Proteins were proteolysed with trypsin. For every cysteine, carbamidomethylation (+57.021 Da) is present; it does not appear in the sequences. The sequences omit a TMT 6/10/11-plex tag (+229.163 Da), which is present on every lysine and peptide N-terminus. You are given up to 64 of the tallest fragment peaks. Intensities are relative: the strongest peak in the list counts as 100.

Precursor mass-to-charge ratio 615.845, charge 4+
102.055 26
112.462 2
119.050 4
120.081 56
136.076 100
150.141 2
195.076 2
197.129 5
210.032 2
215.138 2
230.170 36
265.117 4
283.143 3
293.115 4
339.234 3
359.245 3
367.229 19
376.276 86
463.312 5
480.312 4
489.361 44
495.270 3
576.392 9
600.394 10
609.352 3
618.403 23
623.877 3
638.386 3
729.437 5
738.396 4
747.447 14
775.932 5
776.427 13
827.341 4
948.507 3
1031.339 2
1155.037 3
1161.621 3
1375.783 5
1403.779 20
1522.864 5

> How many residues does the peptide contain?
A total of 16 residues.

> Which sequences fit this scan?
HLEEARPLVEFYEEIK [very high]

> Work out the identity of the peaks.
376.28 y1 | 489.36 y2 | 618.40 y3 | 747.45 y4 | 367.23 b1 | 480.31 b2 | 609.35 b3 | 738.40 b4 | 1403.78 b10 | 775.93 b11++ | 359.25 y1-NH3 | 600.39 y3-H2O | 729.44 y4-H2O | 948.51 b6-NH3 | 339.23 a1 | 1375.78 a10 | 265.12 int YE-CO | 293.12 int YE | 102.06 Imm-E | 120.08 Imm-F | 136.08 Imm-Y | 230.17 intact tag

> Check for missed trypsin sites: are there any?
Zero missed sites.